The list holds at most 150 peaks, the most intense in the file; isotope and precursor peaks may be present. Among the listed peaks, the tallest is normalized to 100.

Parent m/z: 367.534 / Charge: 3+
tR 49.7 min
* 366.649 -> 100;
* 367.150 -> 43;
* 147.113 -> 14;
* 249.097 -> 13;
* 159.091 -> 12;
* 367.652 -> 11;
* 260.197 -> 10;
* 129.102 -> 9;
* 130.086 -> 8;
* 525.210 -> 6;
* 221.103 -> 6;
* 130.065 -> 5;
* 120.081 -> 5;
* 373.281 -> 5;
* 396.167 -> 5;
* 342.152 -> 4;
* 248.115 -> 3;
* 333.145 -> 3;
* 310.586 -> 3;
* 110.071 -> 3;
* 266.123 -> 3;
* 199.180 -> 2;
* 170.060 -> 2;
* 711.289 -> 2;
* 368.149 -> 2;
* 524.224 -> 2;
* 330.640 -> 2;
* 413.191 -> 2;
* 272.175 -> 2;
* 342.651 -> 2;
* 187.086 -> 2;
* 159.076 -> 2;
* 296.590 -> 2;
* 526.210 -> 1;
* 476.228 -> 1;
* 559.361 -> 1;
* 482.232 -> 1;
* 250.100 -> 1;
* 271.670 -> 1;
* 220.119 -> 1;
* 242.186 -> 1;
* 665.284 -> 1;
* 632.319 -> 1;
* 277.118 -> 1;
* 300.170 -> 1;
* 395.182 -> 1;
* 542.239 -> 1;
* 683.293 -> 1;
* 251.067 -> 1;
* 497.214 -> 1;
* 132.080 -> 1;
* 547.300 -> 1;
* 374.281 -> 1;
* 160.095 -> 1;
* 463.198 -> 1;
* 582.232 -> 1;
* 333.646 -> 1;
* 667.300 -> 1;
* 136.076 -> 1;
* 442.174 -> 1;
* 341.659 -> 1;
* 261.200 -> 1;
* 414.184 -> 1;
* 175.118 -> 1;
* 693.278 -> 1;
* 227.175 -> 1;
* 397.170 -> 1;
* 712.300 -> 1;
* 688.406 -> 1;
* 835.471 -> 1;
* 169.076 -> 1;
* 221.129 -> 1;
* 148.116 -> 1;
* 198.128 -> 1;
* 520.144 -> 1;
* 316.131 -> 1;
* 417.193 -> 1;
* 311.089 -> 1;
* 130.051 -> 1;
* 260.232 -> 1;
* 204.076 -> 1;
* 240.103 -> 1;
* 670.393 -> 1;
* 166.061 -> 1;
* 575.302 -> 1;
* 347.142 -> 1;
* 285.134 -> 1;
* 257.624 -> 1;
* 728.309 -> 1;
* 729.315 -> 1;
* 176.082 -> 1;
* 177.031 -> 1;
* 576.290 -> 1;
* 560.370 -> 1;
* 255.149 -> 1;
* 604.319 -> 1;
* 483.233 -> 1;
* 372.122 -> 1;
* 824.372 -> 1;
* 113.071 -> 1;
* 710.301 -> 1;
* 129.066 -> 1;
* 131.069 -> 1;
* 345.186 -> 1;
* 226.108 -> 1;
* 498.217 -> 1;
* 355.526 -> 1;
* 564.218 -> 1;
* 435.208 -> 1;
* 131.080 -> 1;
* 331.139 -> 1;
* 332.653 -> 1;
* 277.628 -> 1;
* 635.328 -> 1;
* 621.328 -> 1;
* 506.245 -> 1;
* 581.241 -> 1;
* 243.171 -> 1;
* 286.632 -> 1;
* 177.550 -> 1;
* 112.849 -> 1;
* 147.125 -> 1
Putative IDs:
  QHFEWLLK - 0.99
Elemental formula: C54H77N13O12
Share of listed intensity explained: 36%
Backbone bonds with an ion: 6 of 7
From protein: Prolyl endopeptidase (Prep, Q9QUR6)
Protein positions: 606-613
Residues whose order the peaks leave open: Q1-H2
Interpreted peaks: 110.071 immonium H, 120.081 immonium F, 129.102 y1-H2O+, 130.086 y1-NH3+, 147.113 y1+, 148.116 y1+ M+1, 159.091 immonium W, 160.095 immonium W M+1, 199.180 internal-LL-CO, 227.175 internal-LL, 242.186 y2-H2O+, 243.171 y2-NH3+, 248.115 b2-H2O+, 249.097 b2-NH3+, 250.100 b2-NH3+ M+1, 260.197 y2+, 261.200 y2+ M+1, 266.123 b2+, 271.670 y4-NH3++, 272.175 internal-WL-CO, 277.118 internal-FE, 285.134 internal-HF, 300.170 internal-WL, 316.131 internal-EW, 373.281 y3+, 374.281 y3+ M+1, 395.182 b3-H2O+, 396.167 b3-NH3+, 397.170 b3-NH3+ M+1, 413.191 b3+, 463.198 internal-FEW, 524.224 b4-H2O+, 525.210 b4-NH3+, 526.210 b4-NH3+ M+1, 542.239 b4+, 559.361 y4+, 670.393 y5-H2O+, 688.406 y5+, 710.301 b5-H2O+, 711.289 b5-NH3+, 728.309 b5+, 824.372 b6-NH3+, 835.471 y6+

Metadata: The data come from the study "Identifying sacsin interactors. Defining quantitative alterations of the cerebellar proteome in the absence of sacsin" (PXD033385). Species listed for the study: Homo sapiens and Mus musculus. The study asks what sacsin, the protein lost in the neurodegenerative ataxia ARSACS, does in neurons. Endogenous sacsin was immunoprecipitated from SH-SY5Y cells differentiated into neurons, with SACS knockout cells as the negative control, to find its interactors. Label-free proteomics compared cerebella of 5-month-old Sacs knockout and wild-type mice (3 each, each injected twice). The sample: strain: C57BL/6; material: cerebellum; genotype: Sacs knockout; extract: whole tissue lysate (8 M urea); method: Orbitrap Exploris 480. The peptides come from proteins digested with trypsin. Acquired with HCD fragmentation.